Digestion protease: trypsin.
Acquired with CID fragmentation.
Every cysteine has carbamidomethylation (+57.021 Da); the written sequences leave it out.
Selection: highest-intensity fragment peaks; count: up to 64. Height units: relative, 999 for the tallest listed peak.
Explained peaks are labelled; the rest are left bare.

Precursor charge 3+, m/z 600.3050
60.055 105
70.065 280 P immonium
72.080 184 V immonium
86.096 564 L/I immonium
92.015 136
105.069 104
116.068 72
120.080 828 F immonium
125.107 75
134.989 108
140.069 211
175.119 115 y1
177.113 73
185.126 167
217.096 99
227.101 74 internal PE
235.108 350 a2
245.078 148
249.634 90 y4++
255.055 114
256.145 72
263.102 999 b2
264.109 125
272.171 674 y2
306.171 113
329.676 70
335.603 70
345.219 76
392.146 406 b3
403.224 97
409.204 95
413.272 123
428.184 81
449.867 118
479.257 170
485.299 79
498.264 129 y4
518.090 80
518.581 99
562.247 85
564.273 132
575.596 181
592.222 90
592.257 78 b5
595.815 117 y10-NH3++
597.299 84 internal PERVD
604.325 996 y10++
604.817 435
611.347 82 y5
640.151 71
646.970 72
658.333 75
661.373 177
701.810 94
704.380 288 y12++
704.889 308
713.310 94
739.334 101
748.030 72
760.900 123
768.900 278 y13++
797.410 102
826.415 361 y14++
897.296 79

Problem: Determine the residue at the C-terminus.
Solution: Arginine, symbol R.

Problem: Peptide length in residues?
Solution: 15 residues in total.

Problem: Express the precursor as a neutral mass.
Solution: Evaluating 3 × (m/z − 1.00728) gives 1797.893 Da.

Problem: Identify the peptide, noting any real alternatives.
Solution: FDESLPERVDLPEPR
Reliability: high, 99%
Also possible: none found

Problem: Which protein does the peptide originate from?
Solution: Tat pathway signal protein (HFX_1249, I3R402), residues 124 to 138.

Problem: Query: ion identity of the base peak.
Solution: At m/z 263.102: b2, corresponding to the first 2 residues (FD), charge 1+.